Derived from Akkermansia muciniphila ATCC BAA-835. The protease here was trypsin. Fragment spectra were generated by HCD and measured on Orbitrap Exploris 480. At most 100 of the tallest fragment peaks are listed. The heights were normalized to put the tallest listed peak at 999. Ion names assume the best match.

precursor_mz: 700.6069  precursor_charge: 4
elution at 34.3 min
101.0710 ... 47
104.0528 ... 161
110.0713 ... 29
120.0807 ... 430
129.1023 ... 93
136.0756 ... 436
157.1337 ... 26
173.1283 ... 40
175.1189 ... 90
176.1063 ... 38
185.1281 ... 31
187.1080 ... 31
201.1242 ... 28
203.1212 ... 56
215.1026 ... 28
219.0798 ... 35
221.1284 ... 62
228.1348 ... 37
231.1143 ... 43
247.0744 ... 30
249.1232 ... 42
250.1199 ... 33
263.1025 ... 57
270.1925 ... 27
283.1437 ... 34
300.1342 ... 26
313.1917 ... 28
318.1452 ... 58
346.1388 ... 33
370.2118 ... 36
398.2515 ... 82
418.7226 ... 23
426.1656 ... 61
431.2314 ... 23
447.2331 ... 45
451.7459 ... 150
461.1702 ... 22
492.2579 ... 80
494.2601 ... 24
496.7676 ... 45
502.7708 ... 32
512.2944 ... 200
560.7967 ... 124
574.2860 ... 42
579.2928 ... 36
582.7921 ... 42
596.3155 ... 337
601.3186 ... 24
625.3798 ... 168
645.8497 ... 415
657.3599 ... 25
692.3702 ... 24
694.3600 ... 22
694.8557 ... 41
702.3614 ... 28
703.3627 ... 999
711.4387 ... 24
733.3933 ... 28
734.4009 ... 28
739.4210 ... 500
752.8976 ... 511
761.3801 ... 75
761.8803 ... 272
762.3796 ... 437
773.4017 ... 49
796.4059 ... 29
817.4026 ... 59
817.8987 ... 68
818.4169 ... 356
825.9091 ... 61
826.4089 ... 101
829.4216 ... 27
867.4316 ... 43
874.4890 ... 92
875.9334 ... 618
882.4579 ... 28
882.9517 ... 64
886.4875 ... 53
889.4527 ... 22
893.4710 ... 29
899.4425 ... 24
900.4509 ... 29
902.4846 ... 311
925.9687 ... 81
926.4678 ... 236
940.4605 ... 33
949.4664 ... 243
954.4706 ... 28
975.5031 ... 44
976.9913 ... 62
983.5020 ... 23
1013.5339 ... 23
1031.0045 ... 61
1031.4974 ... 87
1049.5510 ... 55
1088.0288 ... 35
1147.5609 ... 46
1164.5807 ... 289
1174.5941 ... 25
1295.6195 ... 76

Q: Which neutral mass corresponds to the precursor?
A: It comes to 2798.398 Da, via (m/z − 1.00728) × 4.

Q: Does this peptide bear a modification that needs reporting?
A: No reportable modification.

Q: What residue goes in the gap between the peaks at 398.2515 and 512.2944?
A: The peaks are 114.0429 apart, matching asparagine (N) with residue mass 114.0429.

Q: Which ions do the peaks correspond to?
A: 175.1189 [y1]; 492.2579 [y4]; 418.7226 [y7^2]; 447.2331 [y8^2]; 496.7676 [y9^2]; 560.7967 [y10^2]; 596.3155 [y11^2]; 645.8497 [y12^2]; 703.3627 [y13^2]; 752.8976 [y14^2]; 818.4169 [y15^2]; 875.9334 [y16^2]; 949.4664 [y17^2]; 1031.0045 [y18^2]; 1088.0288 [y19^2]; 270.1925 [b2]; 398.2515 [b3]; 512.2944 [b4]; 625.3798 [b5]; 313.1917 [b5^2]; 739.4210 [b6]; 370.2118 [b6^2]; 902.4846 [b7]; 451.7459 [b7^2]; 1049.5510 [b8]; 1164.5807 [b9]; 582.7921 [b9^2]; 1295.6195 [b10]; 975.5031 [y9-NH3]; 1174.5941 [y11-NH3]; 694.3600 [y13-H2O^2]; 694.8557 [y13-NH3^2]; 940.4605 [y17-H2O^2]; 1147.5609 [b9-NH3]; 574.2860 [b9-NH3^2]; 874.4890 [a7]; 187.1080 [int VD-CO]; 203.1212 [int MV-CO]; 215.1026 [int VD]; 219.0798 [int DM-CO]; 228.1348 [int NL]; 231.1143 [int MV]; 247.0744 [int DM]; 263.1025 [int FD]; 318.1452 [int PGY]; 426.1656 [int YFD]; 461.1702 [int DMVD]; 101.0710 [immonium Q]; 104.0528 [immonium M]; 120.0807 [immonium F]; 136.0756 [immonium Y]; 1031.4974 [y18^2 M+1]

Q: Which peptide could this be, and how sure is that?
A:
#1 RLQNLNYFDMVDVAQVGSTRPGYR	very strong

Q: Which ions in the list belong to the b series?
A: b2, b3, b4, b5, b6, b7, b8, b9 and b10.